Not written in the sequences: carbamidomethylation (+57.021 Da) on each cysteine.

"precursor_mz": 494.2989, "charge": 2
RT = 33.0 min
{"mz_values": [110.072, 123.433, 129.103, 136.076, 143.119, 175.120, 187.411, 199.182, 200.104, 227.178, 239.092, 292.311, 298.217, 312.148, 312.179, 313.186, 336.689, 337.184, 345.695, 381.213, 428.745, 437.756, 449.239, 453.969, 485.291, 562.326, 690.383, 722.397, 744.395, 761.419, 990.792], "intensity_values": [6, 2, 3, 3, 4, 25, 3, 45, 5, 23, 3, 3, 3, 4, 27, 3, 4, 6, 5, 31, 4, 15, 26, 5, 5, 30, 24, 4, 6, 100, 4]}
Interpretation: LLAQLHHR (confidence 99%)
Mods: none | Precursor error: +5.9 ppm | Bonds covered: 7 of 7 | From protein: IQ domain-containing protein F3 (IQCF3, P0C7M6) | Protein positions: 24-31 | Order not fixed by the main ion series: none
What each peak is:
imm(H) 110.072
y1 175.120
a2 199.182
internal AQ 200.104
b2 227.178
b3 298.217
y2 312.179
internal LAQ 313.186
y5-NH3^2+ 337.184
y5^2+ 345.695
y6^2+ 381.213
y7^2+ 437.756
y3 449.239
prec-H2O^2+ 485.291
y4 562.326
y5 690.383
y6-NH3 744.395
y6 761.419

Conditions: The sample analysed here came from Homo sapiens. Fragmented by HCD.